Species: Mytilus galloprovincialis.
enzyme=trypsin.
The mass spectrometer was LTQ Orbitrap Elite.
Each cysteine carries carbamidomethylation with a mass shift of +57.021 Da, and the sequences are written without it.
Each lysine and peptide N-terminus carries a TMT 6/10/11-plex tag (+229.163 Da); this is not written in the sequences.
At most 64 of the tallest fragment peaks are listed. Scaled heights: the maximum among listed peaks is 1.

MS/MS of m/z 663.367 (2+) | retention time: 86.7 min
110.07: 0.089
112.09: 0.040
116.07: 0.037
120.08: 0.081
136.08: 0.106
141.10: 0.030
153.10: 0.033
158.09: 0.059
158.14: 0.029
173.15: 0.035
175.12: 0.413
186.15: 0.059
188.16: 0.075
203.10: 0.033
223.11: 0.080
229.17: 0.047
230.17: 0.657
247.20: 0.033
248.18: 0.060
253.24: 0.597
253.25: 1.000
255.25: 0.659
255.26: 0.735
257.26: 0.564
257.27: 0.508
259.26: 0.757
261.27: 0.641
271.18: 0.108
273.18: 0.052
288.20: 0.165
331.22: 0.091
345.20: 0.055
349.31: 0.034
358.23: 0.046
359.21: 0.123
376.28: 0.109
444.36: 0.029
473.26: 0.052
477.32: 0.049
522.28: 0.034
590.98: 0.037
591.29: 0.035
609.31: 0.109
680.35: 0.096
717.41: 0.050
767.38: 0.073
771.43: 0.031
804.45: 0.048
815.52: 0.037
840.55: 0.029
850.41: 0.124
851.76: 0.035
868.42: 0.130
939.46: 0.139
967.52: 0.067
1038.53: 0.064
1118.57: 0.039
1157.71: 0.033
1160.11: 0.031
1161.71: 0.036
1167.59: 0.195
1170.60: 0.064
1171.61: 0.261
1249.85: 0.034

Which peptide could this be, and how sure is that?
EYSASTAVLR
Match probability: 99%
Other contenders: none

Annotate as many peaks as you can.
m/z 112.09: Imm-R-17
m/z 136.08: Imm-Y
m/z 158.09: y1-17
m/z 175.12: y1
m/z 230.17: intact tag
m/z 271.18: y2-17
m/z 288.20: y2
m/z 331.22: a1
m/z 359.21: b1
m/z 522.28: b2
m/z 591.29: b3-18
m/z 609.31: b3
m/z 680.35: b4
m/z 767.38: b5
m/z 804.45: y8
m/z 850.41: b6-18
m/z 868.42: b6
m/z 939.46: b7
m/z 967.52: y9
m/z 1038.53: b8